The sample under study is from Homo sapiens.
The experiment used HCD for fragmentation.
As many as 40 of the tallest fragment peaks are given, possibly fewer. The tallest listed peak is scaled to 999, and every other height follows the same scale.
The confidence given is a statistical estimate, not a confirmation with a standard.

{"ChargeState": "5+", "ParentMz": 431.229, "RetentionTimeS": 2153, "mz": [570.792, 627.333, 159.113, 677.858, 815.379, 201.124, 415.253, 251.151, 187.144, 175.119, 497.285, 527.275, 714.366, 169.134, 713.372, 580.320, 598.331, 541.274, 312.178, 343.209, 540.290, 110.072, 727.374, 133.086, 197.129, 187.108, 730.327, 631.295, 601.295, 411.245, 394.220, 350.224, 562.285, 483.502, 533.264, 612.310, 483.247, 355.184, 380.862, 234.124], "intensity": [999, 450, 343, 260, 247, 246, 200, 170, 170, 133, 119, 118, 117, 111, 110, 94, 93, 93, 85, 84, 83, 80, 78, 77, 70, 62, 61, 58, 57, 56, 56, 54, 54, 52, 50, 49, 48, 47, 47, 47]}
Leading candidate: SVRPGTEATISIREDEVHR
Reliability: firm
Modifications: none | Explained intensity: 71% | Bond coverage: 13 of 18 | Source protein: Epithelial sodium channel subunit delta (SCNN1D, P51172) | Residues: 508-526 | Species: Homo sapiens | Observed mass: 2151.109 Da | Stretches of unproven order: S1-V2, P4-G5, I12-D15
Annotated peaks: immonium H = 110.07 | a2 = 159.11 | y1 = 175.12 | b2 = 187.11 | internal IS = 201.12 | y2 = 312.18 | b3 = 343.21 | b7-H2O(2+) = 355.18 | y9(3+) = 380.86 | y3-NH3 = 394.22 | y3 = 411.25 | internal TISI = 415.25 | b5 = 497.29 | y8(2+) = 527.28 | y4 = 540.29 | y9(2+) = 570.79 | b6-H2O = 580.32 | b6 = 598.33 | y10(2+) = 627.33 | y11(2+) = 677.86 | y12(2+) = 713.37 | b7 = 727.37